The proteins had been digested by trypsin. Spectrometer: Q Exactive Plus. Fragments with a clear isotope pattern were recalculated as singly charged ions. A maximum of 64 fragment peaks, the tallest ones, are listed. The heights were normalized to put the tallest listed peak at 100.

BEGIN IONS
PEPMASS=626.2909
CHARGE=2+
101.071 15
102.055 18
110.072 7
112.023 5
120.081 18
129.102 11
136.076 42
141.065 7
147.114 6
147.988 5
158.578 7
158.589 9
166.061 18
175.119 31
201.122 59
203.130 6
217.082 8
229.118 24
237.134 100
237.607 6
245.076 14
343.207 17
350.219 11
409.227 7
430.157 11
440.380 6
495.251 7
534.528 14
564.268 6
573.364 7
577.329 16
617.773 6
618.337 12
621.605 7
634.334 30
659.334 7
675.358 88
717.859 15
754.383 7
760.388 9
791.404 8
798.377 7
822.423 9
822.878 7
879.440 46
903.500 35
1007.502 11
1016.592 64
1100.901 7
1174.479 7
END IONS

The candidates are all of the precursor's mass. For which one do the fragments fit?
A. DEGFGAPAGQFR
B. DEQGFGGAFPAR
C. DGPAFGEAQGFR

Answer: B

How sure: 99%
Annotated peaks: 101.071 imm Q | 102.055 imm E | 120.081 imm F | 175.119 y1 | 217.082 a2 | 245.076 b2 | 343.207 y3 | 430.157 b4 | 617.773 parent-NH3++ | 618.337 y6 | 675.358 y7 | 822.423 y8 | 879.440 y9 | 1007.502 y10